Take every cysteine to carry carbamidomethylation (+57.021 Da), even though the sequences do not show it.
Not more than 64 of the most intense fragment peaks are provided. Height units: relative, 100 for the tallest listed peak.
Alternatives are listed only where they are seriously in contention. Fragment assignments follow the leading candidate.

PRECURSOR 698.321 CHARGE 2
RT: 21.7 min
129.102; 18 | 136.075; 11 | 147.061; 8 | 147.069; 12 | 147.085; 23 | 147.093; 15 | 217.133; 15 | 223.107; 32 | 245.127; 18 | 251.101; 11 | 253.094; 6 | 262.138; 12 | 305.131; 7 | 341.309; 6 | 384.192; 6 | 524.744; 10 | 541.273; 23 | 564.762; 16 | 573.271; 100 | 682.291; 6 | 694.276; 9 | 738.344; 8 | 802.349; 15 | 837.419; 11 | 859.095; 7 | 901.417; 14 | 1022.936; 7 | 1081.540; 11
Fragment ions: 129.10: y1-H2O | 136.08: Imm-Y | 217.13: internal PF-CO | 223.11: a2 | 245.13: internal PF | 251.10: b2 | 524.74: y8 2+ | 541.27: y9-CH4SO 2+ | 564.76: y9-NH3 2+ | 573.27: y9 2+ | 802.35: y6 | 837.42: y7-CH4SO | 901.42: y7 | 1081.54: y9-CH4SO
Match: SYPFVNEQM(+15.99)HK, 0.90
PTMs: oxidation on M9
Elemental formula: C62H90N16O19S
Calculated monoisotopic mass: 1394.6289 Da
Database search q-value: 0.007
Species: Mycolicibacterium smegmatis
Measured neutral mass: 1394.627 Da

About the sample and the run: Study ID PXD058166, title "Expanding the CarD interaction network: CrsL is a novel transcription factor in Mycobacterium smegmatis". Species sampled: Mycolicibacterium smegmatis. Experimental condition: material: cells; genotype: CarD-FLAG; treatment: anhydrotetracycline induction; dose: 1 ng/mL anhydrotetracycline; time: exponential phase (6 h); medium: Middlebrook 7H9 with 0.2% glycerol and 0.05% Tween 80; extract: anti-FLAG immunoprecipitation eluate. The digesting enzyme was trypsin. For these measurements the instrument was Orbitrap Fusion Lumos and fragmentation was done by HCD.